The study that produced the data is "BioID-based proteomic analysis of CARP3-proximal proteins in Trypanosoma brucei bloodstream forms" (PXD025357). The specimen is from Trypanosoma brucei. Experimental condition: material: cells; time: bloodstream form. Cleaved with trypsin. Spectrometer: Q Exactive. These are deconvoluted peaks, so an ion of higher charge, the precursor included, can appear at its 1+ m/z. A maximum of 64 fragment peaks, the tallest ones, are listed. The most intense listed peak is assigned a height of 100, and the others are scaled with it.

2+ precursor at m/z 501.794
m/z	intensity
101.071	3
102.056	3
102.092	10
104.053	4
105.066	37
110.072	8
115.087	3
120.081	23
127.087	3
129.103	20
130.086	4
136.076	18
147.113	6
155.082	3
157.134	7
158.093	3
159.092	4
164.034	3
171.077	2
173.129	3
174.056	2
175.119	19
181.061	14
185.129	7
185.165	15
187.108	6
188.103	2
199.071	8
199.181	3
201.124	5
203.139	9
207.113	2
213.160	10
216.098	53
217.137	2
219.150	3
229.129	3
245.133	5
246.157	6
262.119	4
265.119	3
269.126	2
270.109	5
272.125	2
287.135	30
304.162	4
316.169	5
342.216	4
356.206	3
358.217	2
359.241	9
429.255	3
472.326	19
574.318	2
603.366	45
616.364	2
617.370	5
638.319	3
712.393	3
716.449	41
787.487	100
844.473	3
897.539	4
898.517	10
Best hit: SQALMLLAR (0.99)
Modified residues: none
Explained intensity: 61%
From protein: JAB1/MPN/MOV34 metalloenzyme domain-containing protein (Tb03.30P12.280, Q57ZE3)
Position in protein: 93-101
Taxon: Trypanosoma brucei
Residues whose order the peaks leave open: S1-Q2
Marked peaks: imm. Q at 101.071, imm. M at 104.053, internal AL-CO at 157.134, y(1)-NH3 at 158.093, y(1) at 175.119, internal AL at 185.129, a(2) at 188.103, b(2)-NH3 at 199.071, b(2) at 216.098, internal LM-CO at 217.137, y(2)-NH3 at 229.129, internal LM at 245.133, y(2) at 246.157, b(3)-H2O at 269.126, b(3)-NH3 at 270.109, b(3) at 287.135, internal ALM at 316.169, y(3)-NH3 at 342.216, internal LML at 358.217, y(3) at 359.241, internal ALML at 429.255, y(4) at 472.326, y(5) at 603.366, y(6) at 716.449, y(7) at 787.487, y(8)-NH3 at 898.517